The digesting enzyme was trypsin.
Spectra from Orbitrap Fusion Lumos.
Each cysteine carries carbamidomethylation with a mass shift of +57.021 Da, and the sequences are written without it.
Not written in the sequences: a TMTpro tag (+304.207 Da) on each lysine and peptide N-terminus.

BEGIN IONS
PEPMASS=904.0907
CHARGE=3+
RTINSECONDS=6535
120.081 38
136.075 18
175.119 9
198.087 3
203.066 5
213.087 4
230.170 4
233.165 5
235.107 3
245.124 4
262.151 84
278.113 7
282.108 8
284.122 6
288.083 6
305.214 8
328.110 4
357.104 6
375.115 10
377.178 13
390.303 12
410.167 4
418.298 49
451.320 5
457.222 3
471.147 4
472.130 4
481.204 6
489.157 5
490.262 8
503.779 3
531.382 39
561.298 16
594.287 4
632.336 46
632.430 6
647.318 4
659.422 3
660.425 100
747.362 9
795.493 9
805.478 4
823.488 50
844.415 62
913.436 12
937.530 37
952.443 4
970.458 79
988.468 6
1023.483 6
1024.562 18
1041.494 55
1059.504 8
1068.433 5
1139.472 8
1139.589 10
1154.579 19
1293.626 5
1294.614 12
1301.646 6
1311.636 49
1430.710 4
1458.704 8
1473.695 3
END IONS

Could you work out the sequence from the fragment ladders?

Precursor neutral mass is 2709.250 Da (m/z 904.0907, charge state 3+).

y series (read from the C-terminus; start 19.018, water plus a proton):
y1 175.119: +156.101 = R
y2 262.151: +87.032 = S
y3 377.178: +115.027 = D
y4 490.262: +113.084 = L/I
y5 561.298: +71.036 = A
y6 632.336: +71.038 = A
y7 747.362: +115.026 = D
y8 844.415: +97.053 = P
y(n) 1068.433: +224.018 = a gap, not read here
y(n) 1139.472: +71.039 = A
Last y ion to MH+: 1570.79 = a gap, not read here

Stepping through the b ions from the N-terminus, beginning from a proton (1.007):
b1 418.298: +417.291 = L/I with the terminal +304.21
b2 531.382: +113.084 = L/I
b3 660.425: +129.043 = E
b4 823.488: +163.063 = Y
b5 937.530: +114.042 = N
b6 1024.562: +87.032 = S
b7 1139.589: +115.027 = D
b9 1311.636: +172.047 = maybe D + G; order not shown
b10 1458.704: +147.068 = F

The complement of y 1139.472 lies 113.09 from b 1458.704: L/I

The steps fix LLEYNSD<172.047>FLA<224.018>PDAALDSR, where a mass stands for residues that they leave open. Each L may be isoleucine.

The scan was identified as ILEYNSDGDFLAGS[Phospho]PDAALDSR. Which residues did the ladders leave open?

172.047 Da is GD, whose residues add up to 172.048.
224.018 Da is GS[Phospho], whose residues add up to 224.020.
Calculated mass 2709.250 Da; observed 2709.250 Da.

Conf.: confident
What each peak is:
immonium F	120.081
immonium Y	136.075
y_1	175.119
SD internal	203.066
PD internal	213.087
y_2-NH3	245.124
y_2	262.151
YN internal	278.113
PDA internal	284.122
DGD internal	288.083
intact tag	305.214
SDGD internal	375.115
y_3	377.178
a_1	390.303
b_1	418.298
y_9-H3PO4^2	457.222
y_4	490.262
b_2	531.382
y_5	561.298
y_6	632.336
a_3	632.430
b_3	660.425
y_7	747.362
a_4	795.493
b_4-H2O	805.478
b_4	823.488
y_8	844.415
y_9-H3PO4	913.436
b_5	937.530
y_10-H3PO4	970.458
b_6	1024.562
y_11-H3PO4	1041.494
y_10	1068.433
y_11	1139.472
b_7	1139.589
y_12-H3PO4	1154.579
b_9-H2O	1293.626
b_9-NH3	1294.614
y_13-H3PO4	1301.646
b_9	1311.636
a_10	1430.710
b_10	1458.704
y_15-H3PO4	1473.695